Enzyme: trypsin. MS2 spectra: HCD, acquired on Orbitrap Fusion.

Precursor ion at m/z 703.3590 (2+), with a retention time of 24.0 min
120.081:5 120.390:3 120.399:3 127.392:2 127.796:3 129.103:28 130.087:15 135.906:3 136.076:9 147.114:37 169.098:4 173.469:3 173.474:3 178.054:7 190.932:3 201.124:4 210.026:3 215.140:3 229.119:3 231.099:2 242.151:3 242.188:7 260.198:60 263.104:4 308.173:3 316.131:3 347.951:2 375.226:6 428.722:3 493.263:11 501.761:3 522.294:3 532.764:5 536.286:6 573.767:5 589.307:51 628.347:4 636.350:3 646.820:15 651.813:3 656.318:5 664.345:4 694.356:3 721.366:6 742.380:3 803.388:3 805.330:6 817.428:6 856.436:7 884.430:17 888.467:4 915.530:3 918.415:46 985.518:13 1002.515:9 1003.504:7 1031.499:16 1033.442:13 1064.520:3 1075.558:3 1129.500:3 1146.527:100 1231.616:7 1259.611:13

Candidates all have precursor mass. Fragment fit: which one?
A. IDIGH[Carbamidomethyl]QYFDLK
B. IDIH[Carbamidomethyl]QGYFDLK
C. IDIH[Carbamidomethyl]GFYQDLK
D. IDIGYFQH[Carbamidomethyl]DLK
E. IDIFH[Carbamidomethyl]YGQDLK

Answer: B

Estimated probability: 0.90
Annotation: F immonium 120.081 | y(1)-H2O 129.103 | y(1)-NH3 130.087 | Y immonium 136.076 | y(1) 147.114 | a(2) 201.124 | b(2) 229.119 | y(2)-H2O 242.188 | y(2) 260.198 | int. FD 263.104 | int. IH[Carbamidomethyl] 308.173 | y(3) 375.226 | y(4) 522.294 | y(8)++ 532.764 | b(4) 536.286 | b(9)++ 573.767 | y(9)++ 589.307 | a(5) 636.350 | y(10)++ 646.820 | b(5) 664.345 | prec-H2O++ 694.356 | b(6) 721.366 | y(6) 742.380 | a(7) 856.436 | b(7) 884.430 | a(8) 1003.504 | b(8) 1031.499 | y(8) 1064.520 | b(9)-NH3 1129.500 | b(9) 1146.527 | a(10) 1231.616 | b(10) 1259.611